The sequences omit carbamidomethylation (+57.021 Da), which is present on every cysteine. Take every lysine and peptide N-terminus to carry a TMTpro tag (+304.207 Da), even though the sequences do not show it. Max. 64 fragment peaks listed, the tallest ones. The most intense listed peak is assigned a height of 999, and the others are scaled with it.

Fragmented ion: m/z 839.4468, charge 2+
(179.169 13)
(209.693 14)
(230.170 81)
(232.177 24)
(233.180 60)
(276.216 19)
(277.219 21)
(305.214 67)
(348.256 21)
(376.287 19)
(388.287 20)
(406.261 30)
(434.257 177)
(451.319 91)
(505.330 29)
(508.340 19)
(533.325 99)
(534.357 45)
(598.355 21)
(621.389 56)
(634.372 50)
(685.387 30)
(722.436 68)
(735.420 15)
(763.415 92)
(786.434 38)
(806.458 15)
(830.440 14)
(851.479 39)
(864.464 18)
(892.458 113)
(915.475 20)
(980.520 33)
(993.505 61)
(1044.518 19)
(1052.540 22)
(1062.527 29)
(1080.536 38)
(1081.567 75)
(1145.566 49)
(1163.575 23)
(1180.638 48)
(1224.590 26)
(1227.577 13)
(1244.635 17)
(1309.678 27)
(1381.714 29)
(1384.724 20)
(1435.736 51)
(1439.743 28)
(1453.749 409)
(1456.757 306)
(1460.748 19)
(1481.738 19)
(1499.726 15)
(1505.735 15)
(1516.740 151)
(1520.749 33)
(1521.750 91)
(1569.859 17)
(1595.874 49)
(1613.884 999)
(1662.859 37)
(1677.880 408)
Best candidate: EVTEETSM(+15.99)K (firm)
Modified residues: oxidation on M8 | Elemental formula: C58[13C]14H122N12[15N]4O26S | Calculated monoisotopic mass: 1676.8788 Da | Precursor mass error: +0.1 ppm | Intensity explained: 42% | From protein: Isoleucine--tRNA ligase, cytoplasmic (IARS, A0A9F3QTX6) | Location: 1104-1112 | Taxon: Python bivittatus | Precursor neutral mass: 1676.879 Da | Order taken from the database: none
Identified fragments: 305.214 (whole tag), 406.261 (a1), 434.257 (b1), 451.319 (y1), 505.330 (a2), 533.325 (b2), 534.357 (y2-CH4SO), 598.355 (y2), 621.389 (y3-CH4SO), 634.372 (b3), 685.387 (y3), 722.436 (y4-CH4SO), 735.420 (a4), 763.415 (b4), 786.434 (y4), 830.440 (precursor-H2O^2+), 851.479 (y5-CH4SO), 864.464 (a5), 892.458 (b5), 915.475 (y5), 980.520 (y6-CH4SO), 993.505 (b6), 1044.518 (y6), 1052.540 (a7), 1062.527 (b7-H2O), 1080.536 (b7), 1081.567 (y7-CH4SO), 1145.566 (y7), 1163.575 (b8-CH4SO), 1180.638 (y8-CH4SO), 1227.577 (b8), 1244.635 (y8), 1677.880 (precursor)

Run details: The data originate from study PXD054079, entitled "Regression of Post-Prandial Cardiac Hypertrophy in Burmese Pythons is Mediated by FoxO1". Origin (species): Python bivittatus. Conditions of this sample: material: heart ventricle tissue; mixed: pooled feeding timepoints (TMT multiplex). Digestion enzyme: trypsin. Source instrument: Q Exactive HF-X. Fragment m/z values are singly charged equivalents where a charge could be assigned, and as recorded otherwise.